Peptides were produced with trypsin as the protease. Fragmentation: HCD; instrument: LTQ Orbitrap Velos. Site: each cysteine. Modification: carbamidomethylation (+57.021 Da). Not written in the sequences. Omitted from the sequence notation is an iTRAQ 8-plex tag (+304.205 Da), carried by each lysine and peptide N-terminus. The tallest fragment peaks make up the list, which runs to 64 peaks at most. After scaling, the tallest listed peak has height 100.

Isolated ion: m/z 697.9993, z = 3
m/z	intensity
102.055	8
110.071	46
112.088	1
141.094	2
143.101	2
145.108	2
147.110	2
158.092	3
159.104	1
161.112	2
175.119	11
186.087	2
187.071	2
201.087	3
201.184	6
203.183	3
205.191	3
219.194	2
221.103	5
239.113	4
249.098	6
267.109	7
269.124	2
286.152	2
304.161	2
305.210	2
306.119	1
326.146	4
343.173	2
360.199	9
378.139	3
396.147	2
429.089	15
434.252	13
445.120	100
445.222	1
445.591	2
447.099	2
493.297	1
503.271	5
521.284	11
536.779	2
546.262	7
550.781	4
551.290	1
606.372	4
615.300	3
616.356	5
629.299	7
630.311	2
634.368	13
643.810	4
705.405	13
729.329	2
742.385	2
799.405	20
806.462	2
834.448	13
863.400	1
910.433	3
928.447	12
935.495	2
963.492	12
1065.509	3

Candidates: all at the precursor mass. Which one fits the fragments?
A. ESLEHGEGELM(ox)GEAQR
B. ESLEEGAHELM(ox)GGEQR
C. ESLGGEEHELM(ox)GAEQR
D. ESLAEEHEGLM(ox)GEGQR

Candidate D, ESLAEEHEGLM(ox)GEGQR. How many b and y ions does each candidate match? 5 for A, 6 for B, 5 for C and 13 for D.

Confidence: almost certain, 99%
Peak annotations:
y(1)	175.119
y(3)	360.199
y(5)	546.262
y(8)	863.400
b(1)	434.252
b(2)	521.284
b(3)	634.368
b(4)	705.405
b(5)	834.448
b(6)	963.492
b(7)^2	550.781
b(8)^2	615.300
b(9)^2	643.810
y(1)-NH3	158.092
y(2)-NH3	286.152
y(3)-NH3	343.173
y(6)-CH4SO	629.299
y(7)-CH4SO	742.385
y(8)-CH4SO	799.405
y(9)-CH4SO	928.447
y(10)-CH4SO	1065.509
b(2)-H2O	503.271
b(3)-H2O	616.356
a(2)	493.297
a(3)	606.372
a(5)	806.462
a(6)	935.495
internal GQ	186.087
internal EG	187.071
internal AE	201.087
internal EH-CO	239.113
internal EH-H2O	249.098
internal EH	267.109
internal EEH-H2O	378.139
internal EEH	396.147
imm(E)	102.055
imm(H)	110.071
imm(R-NH3)	112.088
intact tag	305.210
b(7)^2 M+1	551.290
y(6)-CH4SO M+1	630.311